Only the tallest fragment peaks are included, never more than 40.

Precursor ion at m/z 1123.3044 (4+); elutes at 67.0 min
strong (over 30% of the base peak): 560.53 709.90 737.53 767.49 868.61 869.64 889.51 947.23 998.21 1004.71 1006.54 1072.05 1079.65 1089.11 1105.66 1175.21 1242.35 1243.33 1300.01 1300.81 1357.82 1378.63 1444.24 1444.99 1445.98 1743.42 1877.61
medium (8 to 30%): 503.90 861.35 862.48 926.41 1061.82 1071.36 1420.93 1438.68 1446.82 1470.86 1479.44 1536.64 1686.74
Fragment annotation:
mz,ion
560.53,y7^2
868.61,y12^2
926.41,y13^2
998.21,y15^2
1071.36,y16^2
1242.35,y19^2
1300.01,y20^2
1479.44,y23^2
1536.64,y24^2
1877.61,y31^2
737.53,b1
1006.54,b4
503.90,b4^2
709.90,b8^2
767.49,b9^2
889.51,b11^2
947.23,b12^2
1004.71,b13^2
1175.21,b16^2
1378.63,b20^2
1686.74,b25^2
ID: [TMTpro]-K[TMTpro]PATPAEDDEDDDIDLFGSDNEEEDK[TMTpro]EAAQLR
Match confidence: fairly confident, 90%
PTMs: a TMTpro tag on the N-terminus, a TMTpro tag on K1 and a TMTpro tag on K26
Calculated mass: 4489.1714 Da
Intensity explained: 52%
From protein: Elongation factor 1-delta (EEF1D, P29692)
Measured neutral mass: 4489.188 Da
Residues whose order the peaks leave open: P2-T4, P5-D8, E10-D11, I14-L16, G18-S19, N21-D25, K26-R32

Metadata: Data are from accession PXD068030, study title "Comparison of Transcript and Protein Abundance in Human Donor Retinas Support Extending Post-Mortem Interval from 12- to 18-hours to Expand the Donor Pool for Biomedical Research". The sample was sourced from Homo sapiens. Sample conditions: material: retina (macular punch inferior to fovea); mixed in multiplex: post-mortem interval 12 h and 18 h, 7 donors; fraction: high pH fraction 20% acetonitrile. Digestion was done with trypsin. MS instrument: Orbitrap Eclipse | fragmentation: CID. MS2 resolution: low (0.5 m/z tolerance).